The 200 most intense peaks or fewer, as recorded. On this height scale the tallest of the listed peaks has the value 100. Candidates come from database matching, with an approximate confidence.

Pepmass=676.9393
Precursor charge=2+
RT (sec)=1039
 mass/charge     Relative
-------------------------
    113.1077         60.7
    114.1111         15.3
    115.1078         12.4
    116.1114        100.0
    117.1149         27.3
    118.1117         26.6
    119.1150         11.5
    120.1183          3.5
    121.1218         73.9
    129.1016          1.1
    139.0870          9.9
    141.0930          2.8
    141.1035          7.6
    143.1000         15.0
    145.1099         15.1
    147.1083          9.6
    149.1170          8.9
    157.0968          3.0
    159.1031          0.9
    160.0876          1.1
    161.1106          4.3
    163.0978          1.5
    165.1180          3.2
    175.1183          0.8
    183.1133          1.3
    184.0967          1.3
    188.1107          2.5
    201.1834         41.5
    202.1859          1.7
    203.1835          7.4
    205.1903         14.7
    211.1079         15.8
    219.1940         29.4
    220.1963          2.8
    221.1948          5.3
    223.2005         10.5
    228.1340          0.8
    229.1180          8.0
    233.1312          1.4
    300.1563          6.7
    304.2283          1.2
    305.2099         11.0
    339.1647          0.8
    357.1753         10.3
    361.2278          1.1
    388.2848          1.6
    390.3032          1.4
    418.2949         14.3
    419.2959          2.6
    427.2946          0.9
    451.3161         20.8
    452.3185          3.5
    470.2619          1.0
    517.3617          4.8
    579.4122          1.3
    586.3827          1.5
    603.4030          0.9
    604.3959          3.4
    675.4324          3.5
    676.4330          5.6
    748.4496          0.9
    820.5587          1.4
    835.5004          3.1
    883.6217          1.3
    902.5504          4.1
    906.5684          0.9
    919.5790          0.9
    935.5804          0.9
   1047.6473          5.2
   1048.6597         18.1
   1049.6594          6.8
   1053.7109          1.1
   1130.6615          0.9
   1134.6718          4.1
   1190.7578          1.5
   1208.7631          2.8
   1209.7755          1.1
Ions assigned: [(113.1077, "reporter"), (114.1111, "reporter"), (115.1078, "reporter"), (116.1114, "reporter"), (117.1149, "reporter"), (118.1117, "reporter"), (119.1150, "reporter"), (120.1183, "reporter"), (121.1218, "reporter"), (211.1079, "b2-H2O"), (229.1180, "b2"), (300.1563, "b3"), (305.2099, "tag ion"), (339.1647, "b4-H2O"), (357.1753, "b4"), (451.3161, "y1"), (452.3185, "y1 13C"), (470.2619, "b5"), (883.6217, "y2"), (902.5504, "b6"), (1053.7109, "y4")]
Suggested sequence: (+42.01)-SVAGLK(+304.21)K(+304.21)
ID confidence: near certain, 98%
Alternative assignments: none close
Chemical formula: C47[13C]14H109N15[15N]2O16; Bond coverage: 5 of 6; Order not fixed by the main ion series: S1-V2

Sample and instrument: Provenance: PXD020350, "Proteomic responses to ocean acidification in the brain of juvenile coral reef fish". Species: Acanthochromis polyacanthus. The sample: material: whole brain; time: juvenile, 5 weeks old; extract: protein, tryptic peptides, SCX fractionated; mixed channels: control and elevated CO2 (short-term, long-term, inter-generational) for sensitive and tolerant parental phenotypes. Proteolysis was carried out with trypsin. Instrument: Q Exactive HF.